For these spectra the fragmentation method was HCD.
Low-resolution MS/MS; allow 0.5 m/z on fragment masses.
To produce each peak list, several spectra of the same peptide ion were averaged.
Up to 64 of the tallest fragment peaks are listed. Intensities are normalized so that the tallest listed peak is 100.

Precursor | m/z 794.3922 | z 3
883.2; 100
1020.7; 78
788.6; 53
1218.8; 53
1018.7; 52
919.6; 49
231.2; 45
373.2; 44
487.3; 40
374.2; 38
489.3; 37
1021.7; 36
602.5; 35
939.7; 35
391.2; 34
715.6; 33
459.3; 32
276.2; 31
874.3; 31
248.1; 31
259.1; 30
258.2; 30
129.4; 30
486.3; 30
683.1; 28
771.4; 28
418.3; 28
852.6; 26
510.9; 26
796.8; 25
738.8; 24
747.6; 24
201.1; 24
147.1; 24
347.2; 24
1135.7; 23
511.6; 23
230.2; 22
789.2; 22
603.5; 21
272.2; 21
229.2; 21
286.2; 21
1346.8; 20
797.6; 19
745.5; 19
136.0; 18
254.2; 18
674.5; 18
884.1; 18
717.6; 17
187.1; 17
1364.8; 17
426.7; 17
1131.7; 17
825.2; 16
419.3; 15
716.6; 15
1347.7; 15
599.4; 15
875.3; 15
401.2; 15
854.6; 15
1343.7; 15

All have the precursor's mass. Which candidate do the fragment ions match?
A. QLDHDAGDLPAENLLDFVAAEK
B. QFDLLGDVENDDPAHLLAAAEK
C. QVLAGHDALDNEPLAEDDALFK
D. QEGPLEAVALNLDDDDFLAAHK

Best fit: B

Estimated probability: 99%
Peak labels:
- y1, 147.1
- a2, 248.1
- b2-H2O or y2-H2O, 258.2
- y2 or b2, 276.2
- y3, 347.2
- b3-H2O, 373.2
- b3, 391.2
- y4-NH3, 401.2
- y4, 418.3
- y8^2, 426.7
- b4-H2O, 486.3
- b4-NH3, 487.3
- y5, 489.3
- y10^2, 510.9
- b5-H2O, 599.4
- y6, 602.5
- y13^2, 683.1
- y7, 715.6
- y7 isotope, 716.6
- y14^2, 747.6
- b7-H2O, 771.4
- prec-H2O^3, 788.6
- y15^2, 796.8
- b15-H2O^2, 825.2
- y8, 852.6
- y16^2, 854.6
- y17^2, 883.2
- y18^2, 939.7
- y10, 1020.7
- y10 isotope, 1021.7
- y11, 1135.7
- b12-H2O, 1343.7
- y13, 1364.8